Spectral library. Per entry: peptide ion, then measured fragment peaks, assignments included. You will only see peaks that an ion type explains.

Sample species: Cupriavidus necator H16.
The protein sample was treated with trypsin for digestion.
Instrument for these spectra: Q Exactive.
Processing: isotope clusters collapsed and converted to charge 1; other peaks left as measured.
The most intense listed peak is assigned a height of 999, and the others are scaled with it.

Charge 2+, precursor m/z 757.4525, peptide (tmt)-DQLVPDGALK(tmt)
101.07: 34 = imm Q
230.17: 605 = cleaved tag
345.20: 246 = b1
376.28: 434 = y1
445.26: 89 = a2
473.26: 438 = b2
489.36: 97 = y2
558.35: 225 = a3
586.34: 694 = b3
617.42: 377 = y4
657.42: 144 = a4
685.41: 572 = b4
732.45: 35 = y5
829.50: 790 = y6
897.49: 158 = b6
928.57: 119 = y7
1025.55: 36 = b8
1138.63: 39 = b9
1513.91: 999 = prec
Estimated confidence: firm

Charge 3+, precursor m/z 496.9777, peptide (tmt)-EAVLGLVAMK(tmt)
104.05: 33 = imm M
143.12: 76 = internal-AV-CO
171.11: 50 = internal-AV
230.17: 156 = cleaved tag
331.22: 19 = a1
359.21: 81 = b1
376.28: 451 = y1
402.26: 33 = a2
430.25: 210 = b2
501.33: 72 = a3
507.32: 453 = y2
529.32: 375 = b3
578.36: 537 = y3
614.41: 16 = a4
642.40: 220 = b4
671.43: 11 = a5
677.42: 105 = y4
699.43: 999 = b5
784.51: 102 = a6
812.51: 335 = b6
911.58: 21 = b7
Estimated confidence: firm

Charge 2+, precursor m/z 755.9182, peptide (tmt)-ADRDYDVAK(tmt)
136.08: 11 = imm Y
230.17: 123 = cleaved tag
301.21: 13 = b1
376.28: 60 = y1
416.24: 28 = b2
447.32: 22 = y2
546.38: 89 = y3
572.34: 12 = b3
661.41: 11 = y4
670.34: 13 = b4-NH3
687.36: 19 = b4
746.92: 27 = prec-H2O^2
824.47: 25 = y5
948.43: 32 = b6-NH3
965.45: 114 = b6
1095.60: 77 = y7
1510.83: 999 = prec
Estimated confidence: firm

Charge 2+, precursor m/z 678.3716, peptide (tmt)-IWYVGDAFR
112.09: 67 = imm R-NH3
120.08: 336 = imm F
136.08: 58 = imm Y
158.09: 152 = y1-NH3
159.09: 138 = imm W
175.12: 553 = y1
230.17: 999 = cleaved tag
272.13: 48 = internal-VGD
305.16: 123 = y2-NH3
315.26: 347 = a1
322.16: 80 = internal-WY-CO
343.26: 410 = b1
350.15: 71 = internal-WY
376.20: 60 = y3-NH3
393.23: 709 = y3
529.34: 213 = b2
565.28: 57 = y5
664.35: 68 = y6
664.41: 91 = a3
692.40: 282 = b3
791.47: 90 = b4
827.41: 127 = y7
848.49: 44 = b5
963.52: 311 = b6
1013.49: 361 = y8
1034.55: 82 = b7
1355.73: 803 = prec
Estimated confidence: firm

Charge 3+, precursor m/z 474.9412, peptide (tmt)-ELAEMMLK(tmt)
102.06: 114 = imm E
104.05: 510 = imm M
230.17: 686 = cleaved tag
331.22: 47 = a1
359.21: 194 = b1
376.28: 999 = y1
472.30: 212 = b2
489.36: 523 = y2
543.34: 256 = b3
620.40: 179 = y3
644.38: 110 = a4
672.38: 658 = b4
803.42: 223 = b5
Estimated confidence: firm

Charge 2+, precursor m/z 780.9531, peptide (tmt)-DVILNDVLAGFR
112.09: 48 = imm R-NH3
120.08: 237 = imm F
158.09: 85 = y1-NH3
175.12: 249 = y1
230.17: 368 = cleaved tag
345.20: 294 = b1
416.27: 80 = a2
433.22: 44 = y4-NH3
444.27: 192 = b2
450.25: 44 = y4
557.35: 191 = b3
662.40: 247 = y6
670.44: 69 = b4
891.47: 61 = y8
899.51: 241 = b6
998.58: 103 = b7
1004.56: 121 = y9
1117.64: 85 = y10
1216.71: 119 = y11
1560.90: 999 = prec
Estimated confidence: firm